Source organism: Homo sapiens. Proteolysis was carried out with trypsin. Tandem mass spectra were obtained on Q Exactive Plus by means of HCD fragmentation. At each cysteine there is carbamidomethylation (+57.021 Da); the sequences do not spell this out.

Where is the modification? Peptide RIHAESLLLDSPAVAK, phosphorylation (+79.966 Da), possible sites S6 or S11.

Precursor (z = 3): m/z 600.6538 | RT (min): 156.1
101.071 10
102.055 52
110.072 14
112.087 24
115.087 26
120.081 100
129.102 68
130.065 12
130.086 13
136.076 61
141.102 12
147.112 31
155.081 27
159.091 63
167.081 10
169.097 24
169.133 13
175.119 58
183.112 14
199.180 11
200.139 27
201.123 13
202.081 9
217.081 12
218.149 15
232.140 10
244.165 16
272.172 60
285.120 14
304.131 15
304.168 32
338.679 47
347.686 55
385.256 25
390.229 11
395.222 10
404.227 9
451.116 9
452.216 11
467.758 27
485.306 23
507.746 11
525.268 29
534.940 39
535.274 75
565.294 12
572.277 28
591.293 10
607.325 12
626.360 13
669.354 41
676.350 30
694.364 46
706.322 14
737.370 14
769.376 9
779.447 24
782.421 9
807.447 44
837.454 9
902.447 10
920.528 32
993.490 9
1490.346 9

What is seen for b6++ at 347.686, b6 at 694.364 and b7 at 807.447 fits S11 and does not fit S6. The location is S11: RIHAESLLLDS[+79.9663]PAVAK.

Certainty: firm, 99%
Ion assignments:
- 147.11: y1
- 218.15: y2
- 485.31: y5
- 993.49: y9
- 607.33: b5
- 304.17: b5++
- 694.36: b6
- 347.69: b6++
- 807.45: b7
- 404.23: b7++
- 920.53: b8
- 129.10: y1-H2O
- 130.09: y1-NH3
- 200.14: y2-H2O
- 201.12: y2-NH3
- 669.35: y7-H3PO4
- 390.23: b3-NH3
- 676.35: b6-H2O
- 338.68: b6-H2O++
- 395.22: b7-H2O++
- 779.45: a7
- 102.06: imm E
- 110.07: imm H
- 112.09: imm R-NH3